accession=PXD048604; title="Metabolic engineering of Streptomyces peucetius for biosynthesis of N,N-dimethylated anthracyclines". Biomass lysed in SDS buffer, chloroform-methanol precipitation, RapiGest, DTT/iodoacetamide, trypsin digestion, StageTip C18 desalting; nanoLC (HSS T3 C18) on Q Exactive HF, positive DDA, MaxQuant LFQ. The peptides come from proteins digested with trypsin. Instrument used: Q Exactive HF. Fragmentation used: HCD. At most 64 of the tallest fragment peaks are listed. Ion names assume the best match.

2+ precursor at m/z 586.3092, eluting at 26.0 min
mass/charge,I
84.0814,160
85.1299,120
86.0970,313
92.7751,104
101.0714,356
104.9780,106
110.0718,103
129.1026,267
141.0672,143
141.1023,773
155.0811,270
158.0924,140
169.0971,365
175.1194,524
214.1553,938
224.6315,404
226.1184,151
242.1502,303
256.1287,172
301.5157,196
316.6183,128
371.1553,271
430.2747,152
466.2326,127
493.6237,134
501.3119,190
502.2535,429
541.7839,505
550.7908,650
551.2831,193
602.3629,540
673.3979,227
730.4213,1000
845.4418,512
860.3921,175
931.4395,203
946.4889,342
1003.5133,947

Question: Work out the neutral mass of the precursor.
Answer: Neutral mass = 2 × (m/z − 1.00728) = 1170.604 Da.

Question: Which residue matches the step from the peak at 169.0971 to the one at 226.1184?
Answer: A residue mass of 57.0215, that of glycine (G), matches the observed gap of 57.0213.

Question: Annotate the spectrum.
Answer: 175.1194 is y1 +R; 430.2747 is y4 +AAL; 501.3119 is y5 +A; 602.3629 is y6 +T; 673.3979 is y7 +A; 730.4213 is y8 +G; 845.4418 is y9 +D; 946.4889 is y10 +T; 1003.5133 is y11 +G; 502.2535 is y11++; 550.7908 is y12++ +P; 169.0971 is b2 +AP; 226.1184 is b3 +G; 158.0924 is y1-NH3; 541.7839 is y12-H2O++; 141.1023 is a2; 155.0811 is int. PG; 256.1287 is int. PGT; 371.1553 is int. PGTD; 86.0970 is Imm-L/I

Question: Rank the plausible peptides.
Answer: APGTDGATAAALR
ID confidence: 99%
Alternative assignments: none

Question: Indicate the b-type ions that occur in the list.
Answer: b2 and b3.

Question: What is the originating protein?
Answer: LLM class flavin-dependent oxidoreductase (OGH68_12825, A0ABY6I935), residues 129 to 141.